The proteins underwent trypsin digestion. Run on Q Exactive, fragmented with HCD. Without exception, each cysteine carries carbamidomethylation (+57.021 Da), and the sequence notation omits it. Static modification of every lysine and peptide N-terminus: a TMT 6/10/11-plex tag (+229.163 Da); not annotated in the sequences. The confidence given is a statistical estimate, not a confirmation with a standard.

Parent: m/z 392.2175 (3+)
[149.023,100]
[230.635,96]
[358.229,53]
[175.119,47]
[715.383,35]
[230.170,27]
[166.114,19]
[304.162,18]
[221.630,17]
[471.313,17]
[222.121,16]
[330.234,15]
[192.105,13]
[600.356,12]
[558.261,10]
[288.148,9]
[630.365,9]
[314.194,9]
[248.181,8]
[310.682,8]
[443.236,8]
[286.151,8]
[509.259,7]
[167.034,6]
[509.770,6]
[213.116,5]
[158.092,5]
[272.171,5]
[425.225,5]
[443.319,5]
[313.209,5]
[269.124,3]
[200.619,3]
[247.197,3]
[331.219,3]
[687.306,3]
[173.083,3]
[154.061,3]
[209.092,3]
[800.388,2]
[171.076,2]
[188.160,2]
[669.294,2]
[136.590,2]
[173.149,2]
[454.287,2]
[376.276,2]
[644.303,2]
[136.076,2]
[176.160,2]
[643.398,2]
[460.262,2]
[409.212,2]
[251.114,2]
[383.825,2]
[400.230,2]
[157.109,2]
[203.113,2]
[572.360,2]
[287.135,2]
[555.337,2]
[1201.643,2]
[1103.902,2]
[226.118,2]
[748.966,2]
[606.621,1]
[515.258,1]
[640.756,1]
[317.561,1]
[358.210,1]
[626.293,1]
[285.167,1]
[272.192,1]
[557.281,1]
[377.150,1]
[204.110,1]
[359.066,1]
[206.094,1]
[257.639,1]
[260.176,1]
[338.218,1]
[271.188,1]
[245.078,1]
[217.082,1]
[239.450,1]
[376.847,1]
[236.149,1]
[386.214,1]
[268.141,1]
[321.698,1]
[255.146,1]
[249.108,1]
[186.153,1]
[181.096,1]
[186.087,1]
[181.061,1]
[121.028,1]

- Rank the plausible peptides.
  * QLEDERR [0.98]

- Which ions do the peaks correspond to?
  * 175.119 = y1
* 331.219 = y2
* 166.114 = y2^2
* 460.262 = y3
* 230.635 = y3^2
* 288.148 = y4^2
* 409.212 = y6^2
* 358.229 = b1
* 471.313 = b2
* 600.356 = b3
* 715.383 = b4
* 157.109 = y1-18
* 158.092 = y1-17
* 313.209 = y2-18
* 314.194 = y2-17
* 443.236 = y3-17
* 221.630 = y3-18^2
* 222.121 = y3-17^2
* 557.281 = y4-18
* 558.261 = y4-17
* 687.306 = y5-17
* 800.388 = y6-17
* 454.287 = b2-17
* 330.234 = a1
* 443.319 = a2
* 572.360 = a3
* 386.214 = p-18^3
* 217.082 = int ED-28
* 245.078 = int ED
* 268.141 = int ER-18
* 286.151 = int ER
* 230.170 = intact tag

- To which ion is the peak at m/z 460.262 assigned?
  The peak at m/z 460.262 is the ion y3, which here means the last 3 residues (ERR), charge 1+.

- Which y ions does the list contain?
  y1, y2, y3, y4 and y6.

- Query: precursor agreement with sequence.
  Calculated m/z: 392.2174; error: +0.2 ppm.

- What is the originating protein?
  Paralemmin-1 (PALM, O75781), residues 34 to 40.